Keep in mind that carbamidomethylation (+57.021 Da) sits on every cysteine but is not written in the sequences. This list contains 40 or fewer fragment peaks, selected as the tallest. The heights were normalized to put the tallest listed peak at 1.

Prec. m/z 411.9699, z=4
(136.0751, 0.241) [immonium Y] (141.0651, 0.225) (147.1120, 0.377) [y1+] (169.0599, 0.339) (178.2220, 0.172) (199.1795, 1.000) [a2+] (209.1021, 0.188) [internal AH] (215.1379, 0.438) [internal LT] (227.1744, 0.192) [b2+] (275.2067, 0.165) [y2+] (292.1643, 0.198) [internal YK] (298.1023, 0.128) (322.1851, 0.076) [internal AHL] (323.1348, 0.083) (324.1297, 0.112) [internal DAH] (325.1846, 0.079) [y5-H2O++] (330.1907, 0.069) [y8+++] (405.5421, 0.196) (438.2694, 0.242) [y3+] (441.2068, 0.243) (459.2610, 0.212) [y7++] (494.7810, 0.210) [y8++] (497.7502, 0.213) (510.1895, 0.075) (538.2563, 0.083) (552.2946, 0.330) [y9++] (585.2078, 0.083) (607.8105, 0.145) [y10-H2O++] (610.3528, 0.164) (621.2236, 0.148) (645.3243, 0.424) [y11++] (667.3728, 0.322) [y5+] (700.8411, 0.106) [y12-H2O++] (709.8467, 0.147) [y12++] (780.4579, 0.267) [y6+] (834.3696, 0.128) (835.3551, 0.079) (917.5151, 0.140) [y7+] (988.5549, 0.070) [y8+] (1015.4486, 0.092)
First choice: LLEGEDAHLTQYKK (prob. 99%)
Mods: none
Molecular formula: C73H117N19O24
Monoisotopic mass: 1643.8519 Da
Mass error: -0.8 ppm
Matched intensity: 70%
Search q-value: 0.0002
Protein: Keratin, type I cytoskeletal 17 (KRT17, Q04695)
Species: Homo sapiens
Neutral mass: 1643.850 Da
Residues the ladder does not order: G4-E5, T10-Q11

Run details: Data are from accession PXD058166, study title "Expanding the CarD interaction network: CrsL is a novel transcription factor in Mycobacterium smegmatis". Source species: Mycolicibacterium smegmatis. Conditions of this sample: material: cells; genotype: CarD-FLAG; treatment: anhydrotetracycline induction; dose: 1 ng/mL anhydrotetracycline; time: exponential phase (6 h); medium: Middlebrook 7H9 with 0.2% glycerol and 0.05% Tween 80; extract: anti-FLAG immunoprecipitation eluate. Digestion enzyme: trypsin. The spectra come from Orbitrap Fusion Lumos, and fragmentation was by HCD.